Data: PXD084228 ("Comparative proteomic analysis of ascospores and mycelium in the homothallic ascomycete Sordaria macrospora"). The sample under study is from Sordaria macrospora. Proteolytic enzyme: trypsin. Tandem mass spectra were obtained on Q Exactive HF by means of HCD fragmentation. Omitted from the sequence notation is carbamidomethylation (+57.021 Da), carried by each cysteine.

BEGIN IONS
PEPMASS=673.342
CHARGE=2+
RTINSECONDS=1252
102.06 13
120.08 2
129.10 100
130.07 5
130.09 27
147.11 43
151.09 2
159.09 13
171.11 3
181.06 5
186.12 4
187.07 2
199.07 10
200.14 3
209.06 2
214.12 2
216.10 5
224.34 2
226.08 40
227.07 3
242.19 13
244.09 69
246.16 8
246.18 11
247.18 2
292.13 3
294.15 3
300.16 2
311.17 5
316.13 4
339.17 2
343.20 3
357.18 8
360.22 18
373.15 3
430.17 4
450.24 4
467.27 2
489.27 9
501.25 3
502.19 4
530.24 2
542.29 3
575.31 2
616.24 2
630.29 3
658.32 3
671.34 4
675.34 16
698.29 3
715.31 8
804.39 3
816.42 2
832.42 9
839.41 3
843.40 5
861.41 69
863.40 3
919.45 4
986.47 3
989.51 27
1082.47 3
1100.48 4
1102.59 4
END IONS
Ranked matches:
- ENLKGEWENVK, probability 0.99
Molecular formula: C59H92N16O20; Theoretical neutral mass: 1344.6674 Da; Matched intensity: 83%; Bond coverage: 9 of 10; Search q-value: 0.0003; Measured neutral mass: 1344.669 Da; Stretches of unproven order: E1-N2
Fragment annotation: 147.11 is y1, 246.18 is y2, 360.22 is y3, 489.27 is y4, 675.34 is y5, 804.39 is y6, 861.41 is y7, 989.51 is y8, 1102.59 is y9, 244.09 is b2, 357.18 is b3, 542.29 is b5, 671.34 is b6, 129.10 is y1-18, 130.09 is y1-17, 343.20 is y3-17, 658.32 is y5-17, 843.40 is y7-18, 226.08 is b2-18, 227.07 is b2-17, 339.17 is b3-18, 467.27 is b4-18, 839.41 is b7-18, 102.06 is a1, 216.10 is a2, 186.12 is internal KG, 187.07 is internal GE, 214.12 is internal NV, 242.19 is internal LK, 316.13 is internal EW, 373.15 is internal GEW, 430.17 is internal WEN, 501.25 is internal KGEW, 502.19 is internal GEWE, 159.09 is imm. W